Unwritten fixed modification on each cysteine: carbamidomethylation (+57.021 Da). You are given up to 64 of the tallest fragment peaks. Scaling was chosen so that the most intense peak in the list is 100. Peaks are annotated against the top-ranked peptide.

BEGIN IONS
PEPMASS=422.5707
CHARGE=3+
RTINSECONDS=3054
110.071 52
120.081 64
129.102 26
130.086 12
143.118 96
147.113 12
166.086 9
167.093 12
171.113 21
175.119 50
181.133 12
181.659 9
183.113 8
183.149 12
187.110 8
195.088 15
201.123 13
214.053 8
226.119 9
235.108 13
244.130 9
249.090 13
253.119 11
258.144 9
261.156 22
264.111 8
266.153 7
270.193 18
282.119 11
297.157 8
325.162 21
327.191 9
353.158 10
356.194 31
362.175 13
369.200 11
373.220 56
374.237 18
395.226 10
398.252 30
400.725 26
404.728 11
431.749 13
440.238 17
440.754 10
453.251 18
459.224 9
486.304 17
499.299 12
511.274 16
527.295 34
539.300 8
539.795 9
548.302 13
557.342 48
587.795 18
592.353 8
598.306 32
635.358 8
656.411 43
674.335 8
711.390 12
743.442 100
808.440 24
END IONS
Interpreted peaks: y1 +R = 175.119 | y3 +PT = 373.220 | y4 +I = 486.304 | y5 +A = 557.342 | y6 +V = 656.411 | y7 +S = 743.442 | y8++ +H = 440.754 | y11++ +ASG = 548.302 | b2 +GL = 171.113 | y3-NH3 = 356.194 | y8-H2O++ = 431.749 | y11-H2O++ = 539.300 | a2 = 143.118 | int. GH-CO = 167.093 | int. SV = 187.110 | int. GH = 195.088 | int. SVA = 258.144 | int. SGH-H2O = 264.111 | int. SGH = 282.119 | int. ASGH = 353.158 | Imm-H = 110.071
Leading candidate: GLASGHSVAIPTR
Confidence: 0.99
Next best: none
Modified residues: none
Cleavages seen: 8 of 12
Protein match: Probable protease II PtrBa [first part] (Oligopeptidase B) (ptrBa, P71835)
Species: Mycobacterium tuberculosis
Precursor neutral mass: 1264.690 Da
Likely co-fragmented peptide: TM[+15.9949]IPPLSAAGHR (3+), giving b2 = 249.090 | b3 = 362.175 | y3 = 369.200 | y4 = 440.238 | y5 = 511.274 | y6 = 598.306 | y7 = 711.390 | y8 = 808.440

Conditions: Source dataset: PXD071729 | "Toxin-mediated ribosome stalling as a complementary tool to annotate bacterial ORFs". Taxon: Mycobacterium tuberculosis H37Rv. The peptides come from proteins digested with trypsin. Instrument: Orbitrap Eclipse.